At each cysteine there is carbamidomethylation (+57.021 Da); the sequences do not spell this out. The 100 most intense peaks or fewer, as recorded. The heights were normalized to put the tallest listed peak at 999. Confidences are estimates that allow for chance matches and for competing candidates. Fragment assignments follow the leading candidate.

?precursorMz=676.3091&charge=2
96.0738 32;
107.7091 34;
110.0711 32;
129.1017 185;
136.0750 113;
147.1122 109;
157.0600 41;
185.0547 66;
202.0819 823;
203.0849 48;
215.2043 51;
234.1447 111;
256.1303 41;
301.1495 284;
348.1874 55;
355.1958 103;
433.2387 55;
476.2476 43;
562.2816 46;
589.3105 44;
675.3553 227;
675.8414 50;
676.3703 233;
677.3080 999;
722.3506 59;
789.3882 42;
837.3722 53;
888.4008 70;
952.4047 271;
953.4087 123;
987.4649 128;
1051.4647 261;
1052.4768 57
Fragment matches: y1-18 129.10; y1 147.11; b2-17 185.05; b2 202.08; b2+i 203.08; b3 301.15; y3 348.19; y4 476.25; y6 722.35; y7 837.37; y8-64 888.40; y8 952.40; y8+i 953.41; y9 1051.46; y9+i 1052.48
Peptide candidates: {"SNVVDDM[+15.9949]VQSNK": "99%"}
Monoisotopic mass: 1350.6085 Da | Precursor error: -3.6 ppm | Share of listed intensity explained: 51% | Bonds covered: 8 of 11 | From protein: inositol-3-phosphate synthase (100120488, A0A7M7G4S9) | Residues: 360-371 | Organism: Nasonia vitripennis | Precursor neutral mass: 1350.604 Da

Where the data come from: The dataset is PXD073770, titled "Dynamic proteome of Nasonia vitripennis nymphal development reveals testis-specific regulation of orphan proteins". Species of origin: Nasonia vitripennis. Digestion of the proteins employed trypsin. Acquisition instrument: Q Exactive HF.